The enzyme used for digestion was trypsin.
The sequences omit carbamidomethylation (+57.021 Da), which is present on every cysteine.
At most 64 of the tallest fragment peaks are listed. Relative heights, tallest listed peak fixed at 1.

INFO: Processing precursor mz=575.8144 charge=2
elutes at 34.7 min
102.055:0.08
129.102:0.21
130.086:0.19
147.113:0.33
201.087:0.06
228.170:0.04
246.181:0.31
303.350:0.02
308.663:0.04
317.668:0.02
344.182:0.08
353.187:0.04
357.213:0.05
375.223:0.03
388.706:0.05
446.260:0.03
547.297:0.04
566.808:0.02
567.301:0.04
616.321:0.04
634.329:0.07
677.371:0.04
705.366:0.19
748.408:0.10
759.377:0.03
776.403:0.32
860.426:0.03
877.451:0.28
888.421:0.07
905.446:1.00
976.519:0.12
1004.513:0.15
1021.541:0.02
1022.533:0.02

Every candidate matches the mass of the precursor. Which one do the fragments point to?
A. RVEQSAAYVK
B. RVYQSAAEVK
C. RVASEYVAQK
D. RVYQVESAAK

Chosen: B (RVYQSAAEVK). Matched b and y ions: 4 for A, 13 for B, 2 for C and 3 for D.

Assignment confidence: firm
Explained peaks:
y1+ 147.11
y2+ 246.18
y3+ 375.22
y4+ 446.26
b4+ 547.30
b5+ 634.33
b5++ 317.67
b6+ 705.37
b6++ 353.19
b7+ 776.40
b7++ 388.71
b8+ 905.45
b9+ 1004.51
y1-H2O+ 129.10
y1-NH3+ 130.09
y2-H2O+ 228.17
y3-H2O+ 357.21
b5-H2O+ 616.32
b5-H2O++ 308.66
b6-H2O++ 344.18
b7-NH3+ 759.38
b8-NH3+ 888.42
a6+ 677.37
a7+ 748.41
a8+ 877.45
a9+ 976.52
precursor-H2O++ 566.81
precursor-NH3++ 567.30
internal-AE 201.09
imm(E) 102.06